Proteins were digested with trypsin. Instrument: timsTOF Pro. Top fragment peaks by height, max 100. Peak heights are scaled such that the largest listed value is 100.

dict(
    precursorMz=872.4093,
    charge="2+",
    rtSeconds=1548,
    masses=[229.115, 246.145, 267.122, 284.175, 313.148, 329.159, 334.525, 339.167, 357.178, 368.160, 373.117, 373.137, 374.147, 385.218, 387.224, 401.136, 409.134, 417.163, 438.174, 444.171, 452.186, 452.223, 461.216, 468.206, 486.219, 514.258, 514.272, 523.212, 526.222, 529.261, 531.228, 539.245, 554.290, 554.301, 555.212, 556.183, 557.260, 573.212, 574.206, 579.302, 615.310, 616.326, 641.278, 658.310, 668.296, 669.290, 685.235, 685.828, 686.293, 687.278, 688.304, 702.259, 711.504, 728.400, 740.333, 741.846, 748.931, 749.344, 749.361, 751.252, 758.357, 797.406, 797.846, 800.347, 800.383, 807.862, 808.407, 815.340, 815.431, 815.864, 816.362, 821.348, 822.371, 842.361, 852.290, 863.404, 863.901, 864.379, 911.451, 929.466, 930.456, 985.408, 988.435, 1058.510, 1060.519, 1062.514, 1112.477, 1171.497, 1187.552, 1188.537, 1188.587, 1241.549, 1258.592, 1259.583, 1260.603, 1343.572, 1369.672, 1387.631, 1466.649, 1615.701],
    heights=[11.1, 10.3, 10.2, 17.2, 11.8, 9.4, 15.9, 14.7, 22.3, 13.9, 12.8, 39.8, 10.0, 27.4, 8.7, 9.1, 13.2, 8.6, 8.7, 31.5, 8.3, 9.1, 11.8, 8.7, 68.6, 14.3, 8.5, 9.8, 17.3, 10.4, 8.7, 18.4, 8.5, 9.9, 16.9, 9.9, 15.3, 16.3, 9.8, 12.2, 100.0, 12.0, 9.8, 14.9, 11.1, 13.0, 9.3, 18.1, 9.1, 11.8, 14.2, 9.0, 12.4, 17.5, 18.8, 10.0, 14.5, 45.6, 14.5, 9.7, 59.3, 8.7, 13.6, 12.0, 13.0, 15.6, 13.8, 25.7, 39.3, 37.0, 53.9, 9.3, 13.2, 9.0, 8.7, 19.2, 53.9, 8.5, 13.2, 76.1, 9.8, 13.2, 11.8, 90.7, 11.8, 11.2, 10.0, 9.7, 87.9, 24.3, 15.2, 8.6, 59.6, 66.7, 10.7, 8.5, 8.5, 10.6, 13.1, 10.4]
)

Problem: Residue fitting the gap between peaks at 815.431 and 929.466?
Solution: They sit 114.035 apart, and that matches asparagine (N) (residue mass 114.043).

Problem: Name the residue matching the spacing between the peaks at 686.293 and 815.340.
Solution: The residue mass of glutamate (E) is 129.043, which matches the gap of 129.047.

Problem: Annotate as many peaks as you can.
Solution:
| m/z | ion |
|---|---|
| 284.18 | y2 +HK |
| 385.22 | y3 +T |
| 514.26 | y4 +E |
| 615.31 | y5 +T |
| 728.40 | y6 +L |
| 815.43 | y7 +S |
| 929.47 | y8 +N |
| 1058.51 | y9 +E |
| 1187.55 | y10 +E |
| 1258.59 | y11 +A |
| 1387.63 | y12 +E |
| 758.36 | y13 2+ +Q |
| 815.86 | y14 2+ +D |
| 229.12 | b2 +ID |
| 357.18 | b3 +Q |
| 486.22 | b4 +E |
| 557.26 | b5 +A |
| 686.29 | b6 +E |
| 815.34 | b7 +E |
| 797.41 | y7-H2O |
| 911.45 | y8-H2O |
| 1241.55 | y11-NH3 |
| 749.34 | y13-H2O 2+ |
| 339.17 | b3-H2O |
| 468.21 | b4-H2O |
| 539.25 | b5-H2O |
| 668.30 | b6-H2O |
| 1112.48 | b10-NH3 |
| 529.26 | a5 |
| 863.40 | parent-H2O 2+ |
| 863.90 | parent-NH3 2+ |
| 373.14 | internal DQE |
| 444.17 | internal DQEA |
| 816.36 | y14 2+ iso1 |

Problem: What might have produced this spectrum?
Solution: IDQEAEENSLTETHK, probability 99%